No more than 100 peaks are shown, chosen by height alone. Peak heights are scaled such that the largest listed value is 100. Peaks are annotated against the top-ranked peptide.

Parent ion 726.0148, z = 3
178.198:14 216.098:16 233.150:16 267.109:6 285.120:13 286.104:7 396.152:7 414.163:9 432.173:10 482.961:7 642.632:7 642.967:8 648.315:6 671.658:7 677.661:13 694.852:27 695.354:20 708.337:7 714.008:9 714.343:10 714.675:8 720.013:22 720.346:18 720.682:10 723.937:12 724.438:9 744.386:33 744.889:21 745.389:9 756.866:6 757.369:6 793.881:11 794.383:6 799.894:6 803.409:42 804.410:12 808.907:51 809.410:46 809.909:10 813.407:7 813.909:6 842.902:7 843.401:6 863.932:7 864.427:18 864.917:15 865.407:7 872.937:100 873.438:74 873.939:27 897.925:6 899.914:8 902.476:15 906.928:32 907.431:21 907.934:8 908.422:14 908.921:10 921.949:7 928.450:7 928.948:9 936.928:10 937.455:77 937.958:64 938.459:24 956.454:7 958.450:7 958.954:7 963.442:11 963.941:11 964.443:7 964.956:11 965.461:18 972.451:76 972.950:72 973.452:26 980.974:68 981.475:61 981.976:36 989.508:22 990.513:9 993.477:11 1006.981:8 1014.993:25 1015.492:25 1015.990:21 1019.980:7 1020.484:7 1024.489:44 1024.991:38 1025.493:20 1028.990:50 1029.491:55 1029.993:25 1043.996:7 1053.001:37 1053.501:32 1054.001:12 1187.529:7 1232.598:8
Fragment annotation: 216.098 = b3 | 233.150 = y2 | 285.120 = b4-H2O | 414.163 = b5-H2O | 432.173 = b5 | 694.852 = y13++ | 695.354 = y13++ isotope | 720.013 = precursor-H2O+++ | 720.346 = precursor-H2O+++ isotope | 720.682 = precursor-H2O+++ 2nd isotope | 744.386 = y14++ | 744.889 = y14++ isotope | 745.389 = y14++ 2nd isotope | 793.881 = b16++ | 794.383 = b16++ isotope | 799.894 = y15-H2O++ | 803.409 = y7 | 804.410 = y7 isotope | 808.907 = y15++ | 809.410 = y15++ isotope | 809.909 = y15++ 2nd isotope | 863.932 = y16-H2O++ | 864.427 = y16-NH3++ | 872.937 = y16++ | 873.438 = y16++ isotope | 873.939 = y16++ 2nd isotope | 897.925 = b18-H2O++ | 902.476 = y8 | 906.928 = b18++ | 907.431 = b18++ isotope | 907.934 = b18++ 2nd isotope | 928.450 = y17-H2O++ | 928.948 = y17-NH3++ | 937.455 = y17++ | 937.958 = y17++ isotope | 938.459 = y17++ 2nd isotope | 963.442 = b19-H2O++ | 963.941 = b19-H2O++ isotope | 964.443 = b19-H2O++ 2nd isotope | 972.451 = b19++ | 972.950 = b19++ isotope | 973.452 = b19++ 2nd isotope | 980.974 = y18++ | 981.475 = y18++ isotope | 981.976 = y18++ 2nd isotope | 989.508 = y9 | 990.513 = y9 isotope | 1019.980 = b20-H2O++ | 1020.484 = b20-H2O++ isotope | 1024.489 = y19++ | 1024.991 = y19++ isotope | 1025.493 = y19++ 2nd isotope | 1028.990 = b20++ | 1029.491 = b20++ isotope | 1029.993 = b20++ 2nd isotope | 1043.996 = y20-H2O++ | 1053.001 = y20++ | 1053.501 = y20++ isotope | 1054.001 = y20++ 2nd isotope | 1187.529 = b12 | 1232.598 = y12
Putative peptide: AGSSEQEVRGGESVGRPEMLT
Confidence: high, 99%
Chemical formula: C87H146N28O35S; Monoisotopic mass: 2175.0226 Da; Mass error: -0.0 ppm; Explained intensity: 81%; Bond coverage: 16 of 20; Taxon: Physcomitrium patens; Residues whose order the peaks leave open: G10-E12, G15-R16, P17-E18

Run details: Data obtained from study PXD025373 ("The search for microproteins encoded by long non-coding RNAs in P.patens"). The sample derives from Physcomitrium patens. Enzyme: none (no digestion step). Peptides were fragmented with HCD and the spectra were recorded on Q Exactive HF.